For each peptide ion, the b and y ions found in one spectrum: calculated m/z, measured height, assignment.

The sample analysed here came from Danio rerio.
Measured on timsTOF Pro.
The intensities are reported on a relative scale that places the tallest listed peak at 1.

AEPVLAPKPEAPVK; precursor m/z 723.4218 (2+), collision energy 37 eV
moz 298.1397 | RelativeIntensity 0.16 | ann b3
moz 343.2340 | RelativeIntensity 0.04 | ann y3
moz 397.2082 | RelativeIntensity 0.07 | ann b4
moz 414.2711 | RelativeIntensity 0.21 | ann y4
moz 510.2922 | RelativeIntensity 0.16 | ann b5
moz 581.3293 | RelativeIntensity 0.44 | ann b6
moz 640.3665 | RelativeIntensity 0.33 | ann y6
moz 768.4614 | RelativeIntensity 0.07 | ann y7
moz 806.4771 | RelativeIntensity 0.03 | ann b8
moz 865.5142 | RelativeIntensity 1.00 | ann y8
moz 903.5298 | RelativeIntensity 0.10 | ann b9
moz 936.5513 | RelativeIntensity 0.44 | ann y9
moz 1032.5724 | RelativeIntensity 0.04 | ann b10
moz 1049.6354 | RelativeIntensity 0.12 | ann y10
moz 1103.6095 | RelativeIntensity 0.12 | ann b11
moz 1148.7037 | RelativeIntensity 0.15 | ann y11
moz 1245.7566 | RelativeIntensity 0.04 | ann y12
moz 1299.7307 | RelativeIntensity 0.03 | ann b13

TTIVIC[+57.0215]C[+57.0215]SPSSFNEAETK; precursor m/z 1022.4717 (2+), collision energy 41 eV
moz 203.1026 | RelativeIntensity 0.45 | ann b2
moz 316.1867 | RelativeIntensity 0.42 | ann b3
moz 377.2031 | RelativeIntensity 0.18 | ann y3
moz 415.2551 | RelativeIntensity 1.00 | ann b4
moz 448.2402 | RelativeIntensity 0.38 | ann y4
moz 528.3392 | RelativeIntensity 0.27 | ann b5
moz 577.2828 | RelativeIntensity 0.37 | ann y5
moz 688.3698 | RelativeIntensity 0.39 | ann b6
moz 691.3257 | RelativeIntensity 0.36 | ann y6
moz 838.3941 | RelativeIntensity 0.08 | ann y7
moz 848.4005 | RelativeIntensity 0.42 | ann b7
moz 925.4261 | RelativeIntensity 0.22 | ann y8
moz 935.4325 | RelativeIntensity 0.20 | ann b8
moz 1012.4582 | RelativeIntensity 0.28 | ann y9
moz 1109.5110 | RelativeIntensity 0.40 | ann y10
moz 1119.5173 | RelativeIntensity 0.19 | ann b10
moz 1196.5430 | RelativeIntensity 0.35 | ann y11
moz 1206.5493 | RelativeIntensity 0.31 | ann b11
moz 1356.5736 | RelativeIntensity 0.08 | ann y12
moz 1516.6042 | RelativeIntensity 0.19 | ann y13

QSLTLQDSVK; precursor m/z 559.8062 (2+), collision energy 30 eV
moz 216.0979 | RelativeIntensity 0.17 | ann b2
moz 246.1812 | RelativeIntensity 0.30 | ann y2
moz 329.1819 | RelativeIntensity 0.48 | ann b3
moz 333.2133 | RelativeIntensity 0.37 | ann y3
moz 430.2296 | RelativeIntensity 0.47 | ann b4
moz 448.2402 | RelativeIntensity 0.75 | ann y4
moz 543.3137 | RelativeIntensity 0.09 | ann b5
moz 576.2988 | RelativeIntensity 0.93 | ann y5
moz 671.3723 | RelativeIntensity 0.27 | ann b6
moz 689.3828 | RelativeIntensity 0.88 | ann y6
moz 786.3992 | RelativeIntensity 0.29 | ann b7
moz 790.4305 | RelativeIntensity 1.00 | ann y7
moz 873.4312 | RelativeIntensity 0.43 | ann b8
moz 903.5146 | RelativeIntensity 0.39 | ann y8
moz 990.5466 | RelativeIntensity 0.17 | ann y9

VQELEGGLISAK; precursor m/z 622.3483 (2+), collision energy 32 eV
moz 228.1343 | RelativeIntensity 0.28 | ann b2
moz 305.1819 | RelativeIntensity 0.46 | ann y3
moz 357.1768 | RelativeIntensity 0.76 | ann b3
moz 418.2660 | RelativeIntensity 0.46 | ann y4
moz 470.2609 | RelativeIntensity 0.56 | ann b4
moz 531.3501 | RelativeIntensity 0.28 | ann y5
moz 588.3715 | RelativeIntensity 0.49 | ann y6
moz 599.3035 | RelativeIntensity 0.47 | ann b5
moz 645.3930 | RelativeIntensity 0.35 | ann y7
moz 713.3464 | RelativeIntensity 0.12 | ann b7
moz 774.4356 | RelativeIntensity 0.69 | ann y8
moz 826.4305 | RelativeIntensity 0.37 | ann b8
moz 887.5197 | RelativeIntensity 1.00 | ann y9
moz 1016.5623 | RelativeIntensity 0.92 | ann y10
moz 1097.5837 | RelativeIntensity 0.13 | ann b11
moz 1144.6208 | RelativeIntensity 0.12 | ann y11